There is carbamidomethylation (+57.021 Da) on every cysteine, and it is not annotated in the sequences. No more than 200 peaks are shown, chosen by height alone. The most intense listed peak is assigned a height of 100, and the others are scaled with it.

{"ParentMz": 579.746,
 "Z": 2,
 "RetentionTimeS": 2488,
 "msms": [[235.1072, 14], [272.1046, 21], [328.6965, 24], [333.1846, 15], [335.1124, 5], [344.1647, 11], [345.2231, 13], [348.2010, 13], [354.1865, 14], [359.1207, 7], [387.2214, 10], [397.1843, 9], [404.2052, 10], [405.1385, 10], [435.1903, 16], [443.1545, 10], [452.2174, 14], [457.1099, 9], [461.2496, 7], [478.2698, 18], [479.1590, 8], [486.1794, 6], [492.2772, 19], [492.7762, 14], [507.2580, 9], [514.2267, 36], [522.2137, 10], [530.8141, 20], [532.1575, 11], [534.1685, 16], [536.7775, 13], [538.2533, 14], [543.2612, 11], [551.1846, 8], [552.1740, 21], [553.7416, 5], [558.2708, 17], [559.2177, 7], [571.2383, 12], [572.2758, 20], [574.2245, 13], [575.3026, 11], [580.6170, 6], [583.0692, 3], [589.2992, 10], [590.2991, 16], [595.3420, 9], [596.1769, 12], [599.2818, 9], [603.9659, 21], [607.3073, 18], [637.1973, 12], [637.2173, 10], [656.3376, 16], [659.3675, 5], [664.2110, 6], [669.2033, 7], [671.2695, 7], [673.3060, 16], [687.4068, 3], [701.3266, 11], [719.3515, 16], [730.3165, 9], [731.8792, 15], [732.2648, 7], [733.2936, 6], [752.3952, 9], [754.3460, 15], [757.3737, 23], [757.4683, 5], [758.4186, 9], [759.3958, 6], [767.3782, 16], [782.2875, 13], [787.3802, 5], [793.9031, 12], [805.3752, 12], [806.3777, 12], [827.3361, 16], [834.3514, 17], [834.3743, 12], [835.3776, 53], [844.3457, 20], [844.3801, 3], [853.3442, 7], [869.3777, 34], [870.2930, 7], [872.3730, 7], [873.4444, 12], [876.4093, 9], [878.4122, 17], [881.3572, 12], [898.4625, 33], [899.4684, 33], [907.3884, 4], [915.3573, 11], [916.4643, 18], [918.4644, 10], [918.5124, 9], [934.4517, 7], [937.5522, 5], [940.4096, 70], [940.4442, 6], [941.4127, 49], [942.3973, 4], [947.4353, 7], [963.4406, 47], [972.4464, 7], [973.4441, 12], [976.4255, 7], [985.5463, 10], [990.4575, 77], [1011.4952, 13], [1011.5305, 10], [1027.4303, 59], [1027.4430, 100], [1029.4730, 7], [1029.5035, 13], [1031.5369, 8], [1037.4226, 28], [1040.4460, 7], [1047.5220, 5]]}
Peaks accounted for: [(478.27, "y4"), (607.31, "y5 +E"), (754.35, "y6 +M(ox)"), (869.38, "y7 +D"), (435.19, "y7^2+"), (940.41, "y8 +A"), (1027.44, "y9 +S"), (514.23, "y9^2+"), (405.14, "b4"), (552.17, "b5 +M(ox)"), (461.25, "y4-NH3"), (589.30, "y5-H2O"), (805.38, "y7-CH4SO"), (876.41, "y8-CH4SO"), (963.44, "y9-CH4SO"), (272.10, "b3-H2O"), (534.17, "b5-H2O"), (571.24, "precursor-NH3^2+"), (806.38, "y7-CH4SO isotope"), (941.41, "y8 isotope")]
Leading candidate: MSADM(ox)ESIMK (secure, 99%)
PTMs: oxidation on M5
Calculated monoisotopic mass: 1157.4767 Da
Backbone bonds with an ion: 6 of 9
Source protein: RagB/SusD domain protein (Fjoh_4558, A5FB66)
Location: 285-294
Organism: Flavobacterium johnsoniae
Precursor neutral mass: 1157.477 Da

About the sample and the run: The sample was obtained from Flavobacterium johnsoniae. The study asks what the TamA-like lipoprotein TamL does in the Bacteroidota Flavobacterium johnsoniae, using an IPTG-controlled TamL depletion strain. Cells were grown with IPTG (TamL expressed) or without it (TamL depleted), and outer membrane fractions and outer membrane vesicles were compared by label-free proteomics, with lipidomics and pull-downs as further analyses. Sample details: medium: CYE medium. The proteins were cleaved with trypsin. Mass spectrometer used: timsTOF Pro.